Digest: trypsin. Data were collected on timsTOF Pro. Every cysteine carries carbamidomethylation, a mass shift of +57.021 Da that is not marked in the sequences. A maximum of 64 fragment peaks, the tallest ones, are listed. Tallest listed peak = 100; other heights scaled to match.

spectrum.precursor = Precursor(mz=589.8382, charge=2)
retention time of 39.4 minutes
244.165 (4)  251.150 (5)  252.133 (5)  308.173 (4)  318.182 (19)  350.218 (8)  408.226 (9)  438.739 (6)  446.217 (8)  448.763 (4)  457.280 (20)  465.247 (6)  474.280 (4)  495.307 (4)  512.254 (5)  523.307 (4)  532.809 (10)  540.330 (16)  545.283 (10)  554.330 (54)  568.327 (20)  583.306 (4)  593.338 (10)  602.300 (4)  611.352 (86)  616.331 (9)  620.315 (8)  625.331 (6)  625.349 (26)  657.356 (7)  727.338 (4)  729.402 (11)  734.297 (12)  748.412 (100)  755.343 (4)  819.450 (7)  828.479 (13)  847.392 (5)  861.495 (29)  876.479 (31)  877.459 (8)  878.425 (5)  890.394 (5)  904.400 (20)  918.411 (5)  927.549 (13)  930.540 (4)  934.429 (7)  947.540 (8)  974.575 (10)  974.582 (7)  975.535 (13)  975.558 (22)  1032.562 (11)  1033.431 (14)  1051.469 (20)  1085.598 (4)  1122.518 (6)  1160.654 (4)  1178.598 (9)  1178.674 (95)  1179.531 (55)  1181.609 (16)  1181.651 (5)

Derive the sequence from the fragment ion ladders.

Given a precursor m/z of 589.8382 and a charge of 2+, the neutral mass equals 1177.662 Da.

The y ladder begins at 19.018 (water plus a proton) and is read from the C-terminus:
y(n) 457.280: +438.262 = an unassigned stretch
y(n) 554.330: +97.050 = P
y(n) 611.352: +57.022 = G
y(n) 748.412: +137.060 = H
y(n) 861.495: +113.083 = L/I
y(n) 974.575: +113.080 = L/I
MH+ - last y ion: 204.09 = maybe F + G; order not shown

Start at 1.007 (a proton) and follow the b series from the N-terminus:
b(n) 318.182: +317.175 = an unassigned stretch
b(n) 568.327: +250.145 = maybe H + L/I; order not shown
b(n) 625.349: +57.022 = G
b(n) 819.450: +194.101 = a mass that would fit P + P
b(n) 876.479: +57.029 = G
b(n) 975.535: +99.056 = V
b(n) 1032.562: +57.027 = G
Gap between the last b ion and the whole peptide (MH+, less water): 128.10 = K

Joining the ladders at b 819.450 and y 457.280: 97.05 = P

Result: <204.09>LLHGPPGVGK, incomplete where a mass is shown. L is written for L/I.

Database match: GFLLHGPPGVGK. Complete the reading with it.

204.09 = GF (calculated 204.090)
Calculated mass 1177.661 Da; observed 1177.662 Da.

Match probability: 99%
Fragment ions: 251.150: int(LH); 252.133: int(GPP); 308.173: int(LHG); 318.182: b3; 408.226: int(PPGVG); 438.739: b9 2+; 457.280: y5; 540.330: a5; 554.330: y6; 568.327: b5; 611.352: y7; 625.349: b6; 748.412: y8; 819.450: b8; 861.495: y9; 876.479: b9; 974.575: y10; 975.535: b10; 1032.562: b11; 1178.674: precursor